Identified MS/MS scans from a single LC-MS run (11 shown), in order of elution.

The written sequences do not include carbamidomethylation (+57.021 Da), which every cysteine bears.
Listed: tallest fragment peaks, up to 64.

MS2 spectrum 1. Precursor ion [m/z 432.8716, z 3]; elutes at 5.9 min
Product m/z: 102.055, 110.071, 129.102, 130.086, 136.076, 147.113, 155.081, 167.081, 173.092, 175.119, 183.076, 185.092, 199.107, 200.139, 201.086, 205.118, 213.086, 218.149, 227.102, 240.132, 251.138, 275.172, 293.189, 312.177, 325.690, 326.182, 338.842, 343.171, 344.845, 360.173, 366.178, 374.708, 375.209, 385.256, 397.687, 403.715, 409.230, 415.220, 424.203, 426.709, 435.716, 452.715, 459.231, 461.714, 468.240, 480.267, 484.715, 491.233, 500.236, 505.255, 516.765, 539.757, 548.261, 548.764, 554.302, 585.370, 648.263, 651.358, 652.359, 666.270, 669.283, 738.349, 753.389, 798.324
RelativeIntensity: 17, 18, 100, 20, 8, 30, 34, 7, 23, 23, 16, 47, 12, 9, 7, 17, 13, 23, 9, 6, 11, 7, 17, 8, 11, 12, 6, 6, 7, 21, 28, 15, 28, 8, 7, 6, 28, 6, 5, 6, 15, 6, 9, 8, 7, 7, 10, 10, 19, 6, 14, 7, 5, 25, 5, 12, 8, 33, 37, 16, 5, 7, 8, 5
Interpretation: EAPEGERPM[Oxidation]HK (0.90)
Ions assigned: a1 at 102.055 | immonium H at 110.071 | y1-H2O at 129.102 | y1-NH3 at 130.086 | y1 at 147.113 | a2 at 173.092 | b2-H2O at 183.076 | b2 at 201.086 | internal-GER at 343.171 | y9 3+ at 366.178 | y7-CH4SO 2+ at 403.715 | y7-H2O 2+ at 426.709 | y7 2+ at 435.716 | y8-CH4SO 2+ at 468.240 | y8-H2O 2+ at 491.233 | y8 2+ at 500.236 | y9-CH4SO 2+ at 516.765 | y9-H2O 2+ at 539.757 | y9 2+ at 548.764

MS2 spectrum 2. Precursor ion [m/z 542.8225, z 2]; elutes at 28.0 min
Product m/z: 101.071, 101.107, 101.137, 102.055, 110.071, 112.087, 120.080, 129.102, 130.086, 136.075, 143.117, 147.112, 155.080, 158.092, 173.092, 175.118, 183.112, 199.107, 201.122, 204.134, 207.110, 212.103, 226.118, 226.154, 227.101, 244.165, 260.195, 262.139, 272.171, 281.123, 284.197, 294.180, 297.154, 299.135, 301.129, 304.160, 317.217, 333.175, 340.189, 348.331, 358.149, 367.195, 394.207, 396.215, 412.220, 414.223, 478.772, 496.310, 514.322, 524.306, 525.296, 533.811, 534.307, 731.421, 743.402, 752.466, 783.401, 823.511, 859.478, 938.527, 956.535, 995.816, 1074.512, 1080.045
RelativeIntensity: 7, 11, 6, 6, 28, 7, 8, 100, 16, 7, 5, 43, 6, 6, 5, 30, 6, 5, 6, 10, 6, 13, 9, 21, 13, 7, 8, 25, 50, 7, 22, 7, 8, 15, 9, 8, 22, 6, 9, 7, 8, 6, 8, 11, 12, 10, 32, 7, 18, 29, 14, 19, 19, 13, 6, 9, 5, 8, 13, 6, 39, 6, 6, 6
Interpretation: KPQAITLADK (0.99)
Ions assigned: immonium Q at 101.071 | a1 at 101.107 | y1-H2O at 129.102 | y1-NH3 at 130.086 | y1 at 147.112 | b2 at 226.154 | y2 at 262.139 | internal-PQA at 297.154 | y3 at 333.175 | y9 2+ at 478.772 | precursor-H2O 2+ at 533.811 | precursor-NH3 2+ at 534.307 | y7 at 731.421 | b7 at 752.466 | y8 at 859.478 | b9 at 938.527 | y9 at 956.535

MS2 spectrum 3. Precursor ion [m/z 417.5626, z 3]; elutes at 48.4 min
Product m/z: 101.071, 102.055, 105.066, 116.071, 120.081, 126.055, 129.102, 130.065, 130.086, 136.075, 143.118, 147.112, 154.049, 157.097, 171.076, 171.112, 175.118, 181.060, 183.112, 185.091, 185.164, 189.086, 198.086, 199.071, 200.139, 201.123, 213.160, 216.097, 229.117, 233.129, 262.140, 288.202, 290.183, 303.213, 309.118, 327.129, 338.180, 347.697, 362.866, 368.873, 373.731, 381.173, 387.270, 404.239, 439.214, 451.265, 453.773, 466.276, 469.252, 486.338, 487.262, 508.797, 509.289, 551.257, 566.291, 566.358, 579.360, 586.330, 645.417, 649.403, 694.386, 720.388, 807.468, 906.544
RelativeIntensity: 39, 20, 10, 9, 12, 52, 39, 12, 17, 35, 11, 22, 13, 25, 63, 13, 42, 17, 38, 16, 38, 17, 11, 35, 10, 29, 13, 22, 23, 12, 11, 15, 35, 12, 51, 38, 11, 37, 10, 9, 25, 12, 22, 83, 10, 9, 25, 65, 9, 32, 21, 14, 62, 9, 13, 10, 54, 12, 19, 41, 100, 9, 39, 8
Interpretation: ESQVLDIYRK (0.99)
Ions assigned: immonium Q at 101.071 | a1 at 102.055 | y1-H2O at 129.102 | y1-NH3 at 130.086 | immonium Y at 136.075 | y1 at 147.112 | internal-VL-CO at 185.164 | a2 at 189.086 | internal-SQ-H2O at 198.086 | b2-H2O at 199.071 | internal-LD-CO at 201.123 | internal-VL at 213.160 | internal-SQ at 216.097 | internal-LD at 229.117 | y4 2+ at 290.183 | y2 at 303.213 | b3-H2O at 327.129 | y5 2+ at 347.697 | y6 2+ at 404.239 | y7 2+ at 453.773 | y3 at 466.276 | y8-H2O 2+ at 508.797 | y8-NH3 2+ at 509.289 | y4 at 579.360 | y5 at 694.386 | y6 at 807.468 | y7 at 906.544

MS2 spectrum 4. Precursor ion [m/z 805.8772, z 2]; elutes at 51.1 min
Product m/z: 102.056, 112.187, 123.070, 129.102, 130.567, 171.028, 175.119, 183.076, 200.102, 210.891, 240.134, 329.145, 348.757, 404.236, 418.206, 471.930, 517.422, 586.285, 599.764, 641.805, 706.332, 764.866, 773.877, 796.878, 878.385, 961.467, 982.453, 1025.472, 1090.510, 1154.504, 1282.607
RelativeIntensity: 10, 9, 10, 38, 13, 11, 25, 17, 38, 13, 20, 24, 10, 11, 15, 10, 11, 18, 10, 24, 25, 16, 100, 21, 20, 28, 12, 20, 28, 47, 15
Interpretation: AQEKEFEM[Oxidation]ALQDR (0.99)
Ions assigned: immonium E at 102.056 | y1 at 175.119 | b2-NH3 at 183.076 | b2 at 200.102 | b3 at 329.145 | y3 at 418.206 | b5 at 586.285 | y10 2+ at 641.805 | y11 2+ at 706.332 | precursor-CH4SO 2+ at 773.877 | precursor-H2O 2+ at 796.878 | y8-CH4SO at 961.467 | y8 at 1025.472 | y9-CH4SO at 1090.510 | y9 at 1154.504 | y10 at 1282.607

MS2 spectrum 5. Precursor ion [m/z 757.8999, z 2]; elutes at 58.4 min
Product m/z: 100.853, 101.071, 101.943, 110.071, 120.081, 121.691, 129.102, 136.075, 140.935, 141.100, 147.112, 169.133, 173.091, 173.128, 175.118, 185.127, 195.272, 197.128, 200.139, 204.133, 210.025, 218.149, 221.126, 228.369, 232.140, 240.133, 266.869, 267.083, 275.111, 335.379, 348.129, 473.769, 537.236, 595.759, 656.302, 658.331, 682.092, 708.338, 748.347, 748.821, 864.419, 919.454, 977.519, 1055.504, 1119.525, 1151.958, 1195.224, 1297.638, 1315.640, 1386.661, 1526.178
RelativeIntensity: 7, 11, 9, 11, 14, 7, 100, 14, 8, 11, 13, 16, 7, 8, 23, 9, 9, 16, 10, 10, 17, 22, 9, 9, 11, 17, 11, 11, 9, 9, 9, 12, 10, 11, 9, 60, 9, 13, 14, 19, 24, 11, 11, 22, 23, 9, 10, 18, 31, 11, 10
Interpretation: KAPVAECVEAIEKA (0.90)
Ions assigned: b2 at 200.139 | y2 at 218.149 | internal-PVAECV at 656.302 | y12 2+ at 658.331 | y8 at 919.454 | b10 at 1055.504 | y10 at 1119.525 | b12 at 1297.638 | y12 at 1315.640 | y13 at 1386.661

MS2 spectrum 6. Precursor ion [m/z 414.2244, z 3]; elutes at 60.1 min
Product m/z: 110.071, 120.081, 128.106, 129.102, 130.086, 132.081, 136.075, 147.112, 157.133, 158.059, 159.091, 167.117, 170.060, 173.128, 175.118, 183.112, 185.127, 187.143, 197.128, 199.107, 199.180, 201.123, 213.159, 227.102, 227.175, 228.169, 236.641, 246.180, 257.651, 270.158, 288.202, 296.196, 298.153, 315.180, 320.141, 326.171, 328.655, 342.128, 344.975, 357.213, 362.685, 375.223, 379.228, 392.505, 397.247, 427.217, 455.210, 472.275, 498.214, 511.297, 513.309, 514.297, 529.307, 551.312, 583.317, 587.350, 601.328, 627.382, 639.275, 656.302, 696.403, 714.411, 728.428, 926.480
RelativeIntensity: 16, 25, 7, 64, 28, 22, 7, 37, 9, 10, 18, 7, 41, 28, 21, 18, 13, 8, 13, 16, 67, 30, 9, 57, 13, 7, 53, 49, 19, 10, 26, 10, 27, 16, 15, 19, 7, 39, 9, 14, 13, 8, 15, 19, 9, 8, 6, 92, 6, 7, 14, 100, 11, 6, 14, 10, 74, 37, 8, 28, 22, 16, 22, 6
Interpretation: WKPEDIPEVK (0.99)
Ions assigned: y1-H2O at 129.102 | y1-NH3 at 130.086 | y1 at 147.112 | immonium W at 159.091 | y2-H2O at 228.169 | y4 2+ at 236.641 | y2 at 246.180 | b2-NH3 at 298.153 | b2 at 315.180 | b5-NH3 2+ at 320.141 | internal-DIP at 326.171 | b5 2+ at 328.655 | internal-PED at 342.128 | y3-H2O at 357.213 | y3 at 375.223 | internal-PEDI at 455.210 | y4 at 472.275 | b5-NH3 at 639.275 | b5 at 656.302 | y8 at 926.480

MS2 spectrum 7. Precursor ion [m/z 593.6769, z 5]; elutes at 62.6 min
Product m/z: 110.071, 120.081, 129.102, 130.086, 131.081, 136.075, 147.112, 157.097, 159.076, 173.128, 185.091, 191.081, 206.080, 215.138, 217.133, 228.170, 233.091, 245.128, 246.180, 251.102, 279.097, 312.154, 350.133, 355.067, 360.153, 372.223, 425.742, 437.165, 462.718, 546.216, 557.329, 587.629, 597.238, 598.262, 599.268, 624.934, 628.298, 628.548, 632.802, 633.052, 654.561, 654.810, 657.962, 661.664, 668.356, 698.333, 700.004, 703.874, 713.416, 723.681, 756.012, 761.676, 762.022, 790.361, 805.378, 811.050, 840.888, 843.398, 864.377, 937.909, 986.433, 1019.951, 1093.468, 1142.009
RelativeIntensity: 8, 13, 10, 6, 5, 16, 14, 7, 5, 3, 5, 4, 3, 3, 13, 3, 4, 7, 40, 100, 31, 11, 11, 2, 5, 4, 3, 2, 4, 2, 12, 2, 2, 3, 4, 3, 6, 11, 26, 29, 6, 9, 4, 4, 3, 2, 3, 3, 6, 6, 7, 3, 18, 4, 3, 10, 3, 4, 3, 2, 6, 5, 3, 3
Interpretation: DYASPFDADGHGSHTAATAAGNHGVPVDVK (0.99)
Ions assigned: immonium H at 110.071 | immonium F at 120.081 | y1-H2O at 129.102 | y1-NH3 at 130.086 | internal-AS-CO at 131.081 | immonium Y at 136.075 | y1 at 147.112 | internal-GV at 157.097 | internal-AS at 159.076 | internal-SP at 185.091 | internal-PF-CO at 217.133 | y2-H2O at 228.170 | internal-PF at 245.128 | y2 at 246.180 | a2 at 251.102 | b2 at 279.097 | internal-PVD at 312.154 | b3 at 350.133 | internal-PFD at 360.153 | y8 2+ at 425.742 | b4 at 437.165 | internal-PFDAD at 546.216 | y5 at 557.329 | b19 3+ at 624.934 | y21 3+ at 661.664 | y14 2+ at 668.356 | y22 3+ at 700.004 | y15 2+ at 703.874 | y7 at 713.416 | y23 3+ at 723.681 | y24 3+ at 762.022 | y25 3+ at 811.050 | y26 3+ at 843.398

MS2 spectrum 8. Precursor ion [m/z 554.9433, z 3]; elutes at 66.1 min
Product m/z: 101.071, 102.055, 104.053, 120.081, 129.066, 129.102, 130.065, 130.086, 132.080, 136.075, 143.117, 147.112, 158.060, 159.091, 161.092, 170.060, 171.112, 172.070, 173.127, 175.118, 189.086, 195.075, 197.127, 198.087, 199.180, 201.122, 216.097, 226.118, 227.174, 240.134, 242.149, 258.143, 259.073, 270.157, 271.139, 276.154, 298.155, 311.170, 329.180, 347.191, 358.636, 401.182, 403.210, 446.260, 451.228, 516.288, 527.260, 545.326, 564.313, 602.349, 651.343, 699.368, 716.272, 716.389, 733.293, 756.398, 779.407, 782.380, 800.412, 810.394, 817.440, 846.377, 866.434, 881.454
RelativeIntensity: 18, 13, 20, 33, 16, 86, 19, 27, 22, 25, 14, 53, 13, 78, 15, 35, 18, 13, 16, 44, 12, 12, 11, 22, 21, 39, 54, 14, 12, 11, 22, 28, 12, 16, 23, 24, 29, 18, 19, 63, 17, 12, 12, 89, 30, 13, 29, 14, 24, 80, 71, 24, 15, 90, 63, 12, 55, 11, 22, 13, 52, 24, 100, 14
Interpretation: WKDGMDLTNGVVAEK (0.99)
Ions assigned: immonium E at 102.055 | immonium M at 104.053 | y1-H2O at 129.102 | y1-NH3 at 130.086 | internal-VA-CO at 143.117 | y1 at 147.112 | immonium W at 159.091 | internal-VA at 171.112 | internal-NG at 172.070 | internal-TN-H2O at 198.087 | internal-TN at 216.097 | y2-H2O at 258.143 | internal-NGV at 271.139 | y2 at 276.154 | b2-NH3 at 298.155 | y3-H2O at 329.180 | y3 at 347.191 | b6-NH3 2+ at 358.636 | y4 at 446.260 | y5 at 545.326 | y6 at 602.349 | y7-NH3 at 699.368 | b6-NH3 at 716.272 | y7 at 716.389 | b6 at 733.293 | y8-NH3 at 800.412 | y8 at 817.440 | b7 at 846.377
Likely also present: AGLSQSLFER, 2+, precursor 554.29. Ions: b2 at 129.066 | y1 at 175.118 | b3 at 242.149 | y3 at 451.228 | y4 at 564.313 | y5 at 651.343 | y6 at 779.407 | y7 at 866.434

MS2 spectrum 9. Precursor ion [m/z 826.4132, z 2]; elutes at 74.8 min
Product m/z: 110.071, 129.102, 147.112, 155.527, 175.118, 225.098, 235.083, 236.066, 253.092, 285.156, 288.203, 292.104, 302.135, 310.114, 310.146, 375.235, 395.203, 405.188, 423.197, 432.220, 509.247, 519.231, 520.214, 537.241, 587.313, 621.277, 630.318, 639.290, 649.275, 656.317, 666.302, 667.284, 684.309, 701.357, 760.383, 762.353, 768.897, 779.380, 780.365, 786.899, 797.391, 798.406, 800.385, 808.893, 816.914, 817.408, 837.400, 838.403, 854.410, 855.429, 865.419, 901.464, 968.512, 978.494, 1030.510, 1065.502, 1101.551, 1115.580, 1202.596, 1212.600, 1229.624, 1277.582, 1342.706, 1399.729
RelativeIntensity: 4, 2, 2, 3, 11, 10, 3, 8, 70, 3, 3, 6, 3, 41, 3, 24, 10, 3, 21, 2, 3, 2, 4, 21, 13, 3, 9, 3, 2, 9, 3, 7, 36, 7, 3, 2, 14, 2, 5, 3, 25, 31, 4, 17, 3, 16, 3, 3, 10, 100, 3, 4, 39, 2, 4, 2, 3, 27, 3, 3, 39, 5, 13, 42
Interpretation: DHGLNFIGPNPDSIR (0.99)
Ions assigned: immonium H at 110.071 | y1 at 175.118 | a2 at 225.098 | b2-H2O at 235.083 | b2 at 253.092 | internal-GLN at 285.156 | y2 at 288.203 | b3-H2O at 292.104 | b3 at 310.114 | y3 at 375.235 | a4 at 395.203 | b4-H2O at 405.188 | b4 at 423.197 | internal-GLNF at 432.220 | a5 at 509.247 | b5-H2O at 519.231 | b5-NH3 at 520.214 | b5 at 537.241 | y5 at 587.313 | a6 at 656.317 | b6-H2O at 666.302 | b6-NH3 at 667.284 | b6 at 684.309 | y6 at 701.357 | y14-NH3 2+ at 760.383 | y14 2+ at 768.897 | b7-H2O at 779.380 | b7-NH3 at 780.365 | b7 at 797.391 | y7 at 798.406 | precursor-H2O 2+ at 817.408 | y8-NH3 at 838.403 | b8 at 854.410 | y8 at 855.429 | y9 at 968.512 | b10 at 1065.502 | y10 at 1115.580 | y11-NH3 at 1212.600 | y11 at 1229.624 | b12 at 1277.582 | y12 at 1342.706 | y13 at 1399.729

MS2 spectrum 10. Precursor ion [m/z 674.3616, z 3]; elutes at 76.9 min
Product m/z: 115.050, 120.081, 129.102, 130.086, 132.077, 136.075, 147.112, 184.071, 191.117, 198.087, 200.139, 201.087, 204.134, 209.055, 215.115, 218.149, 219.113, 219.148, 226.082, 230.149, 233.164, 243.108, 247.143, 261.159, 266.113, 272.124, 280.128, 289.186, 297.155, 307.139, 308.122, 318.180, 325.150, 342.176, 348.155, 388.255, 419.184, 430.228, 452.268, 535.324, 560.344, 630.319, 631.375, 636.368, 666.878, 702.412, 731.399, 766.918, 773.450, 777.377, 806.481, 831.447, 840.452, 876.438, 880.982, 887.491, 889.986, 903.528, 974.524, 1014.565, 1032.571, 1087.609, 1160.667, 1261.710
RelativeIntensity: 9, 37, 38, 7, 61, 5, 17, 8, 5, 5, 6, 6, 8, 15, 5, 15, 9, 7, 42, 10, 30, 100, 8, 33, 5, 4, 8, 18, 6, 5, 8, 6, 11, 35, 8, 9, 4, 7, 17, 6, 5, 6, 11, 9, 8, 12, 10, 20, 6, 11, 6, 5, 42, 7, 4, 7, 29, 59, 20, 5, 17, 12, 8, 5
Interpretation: NQVFAEATKEPGLTFVAAK (0.99)
Ions assigned: immonium F at 120.081 | y1-H2O at 129.102 | y1-NH3 at 130.086 | y1 at 147.112 | internal-FA-CO at 191.117 | y2-H2O at 200.139 | internal-AE at 201.087 | a2 at 215.115 | y2 at 218.149 | internal-FA at 219.113 | internal-VF-CO at 219.148 | b2-NH3 at 226.082 | internal-TK at 230.149 | b2 at 243.108 | internal-VF at 247.143 | internal-AEA at 272.124 | y3 at 289.186 | internal-VFA at 318.180 | b3-NH3 at 325.150 | b3 at 342.176 | internal-FAE at 348.155 | y4 at 388.255 | internal-EATK at 430.228 | y9 2+ at 452.268 | y5 at 535.324 | y6 at 636.368 | y13 2+ at 666.878 | y14 2+ at 731.399 | y15 2+ at 766.918 | y8 at 806.481 | y16-H2O 2+ at 831.447 | y16 2+ at 840.452 | y17-H2O 2+ at 880.982 | y17 2+ at 889.986 | y9 at 903.528 | y10-H2O at 1014.565 | y10 at 1032.571 | y11 at 1160.667 | y12 at 1261.710

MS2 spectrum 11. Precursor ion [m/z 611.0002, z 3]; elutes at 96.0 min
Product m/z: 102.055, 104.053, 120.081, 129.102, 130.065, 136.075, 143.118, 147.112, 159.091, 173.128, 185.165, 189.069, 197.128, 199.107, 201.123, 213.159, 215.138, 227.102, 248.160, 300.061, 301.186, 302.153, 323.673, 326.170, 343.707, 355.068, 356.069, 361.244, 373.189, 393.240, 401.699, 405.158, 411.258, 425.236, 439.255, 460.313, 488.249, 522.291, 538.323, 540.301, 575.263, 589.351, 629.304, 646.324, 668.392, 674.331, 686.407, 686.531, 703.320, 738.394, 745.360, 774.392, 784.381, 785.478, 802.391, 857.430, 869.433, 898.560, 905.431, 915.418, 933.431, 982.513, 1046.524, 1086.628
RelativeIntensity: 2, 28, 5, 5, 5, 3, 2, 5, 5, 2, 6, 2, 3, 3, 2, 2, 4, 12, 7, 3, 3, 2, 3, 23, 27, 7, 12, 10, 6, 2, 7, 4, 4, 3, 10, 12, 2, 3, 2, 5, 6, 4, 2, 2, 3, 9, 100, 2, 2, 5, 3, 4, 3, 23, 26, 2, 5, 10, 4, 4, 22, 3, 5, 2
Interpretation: WAM[Oxidation]LGVAGMLVPEVLTK (0.98)
Ions assigned: immonium E at 102.055 | immonium M at 104.053 | y1-H2O at 129.102 | y1 at 147.112 | immonium W at 159.091 | internal-LV-CO at 185.165 | internal-GM at 189.069 | internal-VP at 197.128 | internal-PE-CO at 199.107 | internal-LV at 213.159 | internal-LT at 215.138 | internal-PE at 227.102 | y2 at 248.160 | internal-GML at 302.153 | internal-VPE at 326.170 | y6 2+ at 343.707 | y3 at 361.244 | internal-AGML at 373.189 | y7 2+ at 393.240 | b3 at 405.158 | internal-VPEV at 425.236 | internal-LVPE at 439.255 | y4 at 460.313 | internal-PEVLT at 540.301 | b5 at 575.263 | y5 at 589.351 | y6-H2O at 668.392 | b6 at 674.331 | y6 at 686.407 | b8-CH4SO at 738.394 | a8 at 774.392 | b8-H2O at 784.381 | y7 at 785.478 | b8 at 802.391 | b9-CH4SO at 869.433 | y8 at 898.560 | a9 at 905.431 | b9-H2O at 915.418 | b9 at 933.431 | b10-CH4SO at 982.513 | y10 at 1086.628

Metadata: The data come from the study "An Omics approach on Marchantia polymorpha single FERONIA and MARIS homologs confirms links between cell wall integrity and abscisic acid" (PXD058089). Taxonomy: Marchantia polymorpha. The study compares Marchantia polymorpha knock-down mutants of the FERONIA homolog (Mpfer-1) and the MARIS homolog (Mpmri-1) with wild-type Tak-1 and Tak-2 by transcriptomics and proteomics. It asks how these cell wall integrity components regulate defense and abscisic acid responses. Sample details: run type: fraction series; material: thallus with rhizoids; pooled conditions: Tak-1, Tak-2, Mpfer-1, Mpmri-1; extract: strong cation exchange fractionation; fraction: SCX fraction 8. The protease here was trypsin. The instrument was Q Exactive Plus, and the fragmentation method was HCD.